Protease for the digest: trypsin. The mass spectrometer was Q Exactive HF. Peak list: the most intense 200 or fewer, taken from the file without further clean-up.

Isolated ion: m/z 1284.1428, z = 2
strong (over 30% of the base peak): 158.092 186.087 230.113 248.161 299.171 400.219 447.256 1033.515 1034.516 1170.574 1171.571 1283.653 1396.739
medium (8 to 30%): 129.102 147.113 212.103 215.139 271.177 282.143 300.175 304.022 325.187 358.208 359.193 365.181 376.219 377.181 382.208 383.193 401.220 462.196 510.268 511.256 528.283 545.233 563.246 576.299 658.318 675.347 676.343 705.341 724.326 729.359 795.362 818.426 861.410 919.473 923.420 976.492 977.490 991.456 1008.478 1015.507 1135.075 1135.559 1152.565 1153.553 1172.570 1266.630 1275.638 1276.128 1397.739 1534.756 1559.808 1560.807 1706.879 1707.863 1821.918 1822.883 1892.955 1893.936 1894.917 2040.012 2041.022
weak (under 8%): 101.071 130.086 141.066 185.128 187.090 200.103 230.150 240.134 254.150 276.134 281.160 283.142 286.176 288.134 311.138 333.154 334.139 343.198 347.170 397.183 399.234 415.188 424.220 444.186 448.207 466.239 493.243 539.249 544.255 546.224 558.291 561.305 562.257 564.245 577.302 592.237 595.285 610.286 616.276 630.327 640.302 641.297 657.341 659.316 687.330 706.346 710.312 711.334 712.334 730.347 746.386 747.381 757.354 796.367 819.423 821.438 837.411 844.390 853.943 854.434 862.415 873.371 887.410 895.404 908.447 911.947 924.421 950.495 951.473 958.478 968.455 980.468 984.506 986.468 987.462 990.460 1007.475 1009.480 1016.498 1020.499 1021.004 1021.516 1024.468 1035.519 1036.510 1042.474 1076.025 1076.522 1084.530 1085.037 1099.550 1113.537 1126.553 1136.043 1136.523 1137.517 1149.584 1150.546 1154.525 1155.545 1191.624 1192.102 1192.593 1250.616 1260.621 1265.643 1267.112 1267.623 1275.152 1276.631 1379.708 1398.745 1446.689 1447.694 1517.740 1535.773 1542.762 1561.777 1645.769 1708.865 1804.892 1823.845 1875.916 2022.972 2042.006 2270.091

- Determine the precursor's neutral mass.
  Applying (m/z − 1.00728) × 2 yields 2566.271 Da.

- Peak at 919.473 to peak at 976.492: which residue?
  Between the peaks lies a gap of 57.019, matching glycine (G), for which the residue mass is 57.021.

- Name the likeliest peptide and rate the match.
  NAITQFADFYLLHGGTLEEAQTK
Confidence in the match: 99%

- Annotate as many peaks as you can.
  101.07,imm(Q)
129.10,y1-H2O
130.09,y1-NH3
147.11,y1
158.09,a2
185.13,int. AI
186.09,b2
187.09,b2 isotope
200.10,int. AQ
212.10,int. TQ-H2O
215.14,int. IT
230.11,int. TQ
230.15,y2-H2O
248.16,y2
271.18,a3
276.13,int. QF
281.16,b3-H2O
282.14,b3-NH3
283.14,int. FY-CO
286.18,int. AIT
299.17,b3
300.18,b3 isotope
311.14,int. FY
325.19,int. ITQ-H2O
334.14,int. FAD
343.20,int. ITQ
347.17,int. QFA
358.21,y3-H2O
359.19,y3-NH3
376.22,y3
377.18,int. TQF
382.21,b4-H2O
383.19,b4-NH3
400.22,b4
401.22,b4 isotope
424.22,int. FYL
447.26,y4
462.20,int. QFAD
510.27,b5-H2O
511.26,b5-NH3
528.28,b5
539.25,int. DFYL
558.29,y5-H2O
576.30,y5
577.30,y5 isotope
657.34,b6-H2O
658.32,b6-NH3
659.32,b6-NH3 isotope
675.35,b6
687.33,y6-H2O
705.34,y6
706.35,y6 isotope
729.36,b7-NH3
746.39,b7
818.43,y7
819.42,y7 isotope
844.39,b8-NH3
853.94,y15++
861.41,b8
862.42,b8 isotope
919.47,y8
958.48,y9-H2O
976.49,y9
977.49,y9 isotope
990.46,b9-H2O
991.46,b9-NH3
1008.48,b9
1009.48,b9 isotope
1015.51,y10-H2O
1016.50,y10-NH3
1020.50,y18++
1021.00,y18++ isotope
1033.52,y10
1034.52,y10 isotope
1035.52,y10 2nd isotope
1076.03,y19-NH3++
1076.52,y19-NH3++ isotope
1084.53,y19++
1085.04,y19++ isotope
1126.55,y20-NH3++
1152.57,y11-H2O
1154.53,b10-NH3
1170.57,y11
1171.57,y11 isotope
1172.57,y11 2nd isotope
1265.64,y12-H2O
1275.64,prec-NH3++
1379.71,b12-H2O
1396.74,y13
1397.74,y13 isotope
1398.75,y13 2nd isotope
1517.74,b13-NH3
1534.76,b13
1535.77,b13 isotope
1559.81,y14
1560.81,y14 isotope
1706.88,y15
1875.92,y17-NH3
1892.96,y17
2022.97,y18-NH3
2040.01,y18
2041.02,y18 isotope

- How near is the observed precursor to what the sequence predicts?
  That is an error of +0.3 ppm, since the calculated m/z is 1284.1425.

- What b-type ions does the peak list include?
  b2, b3, b4, b5, b6, b7, b8, b9 and b13.

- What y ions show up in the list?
  y1, y2, y3, y4, y5, y6, y7, y8, y9, y10, y11, y13, y14, y15, y17, y18 and y19.

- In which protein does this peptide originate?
  Alkanesulfonate monooxygenase (HCBAA847_2293, A0AAI8QI79), residues 190 to 212.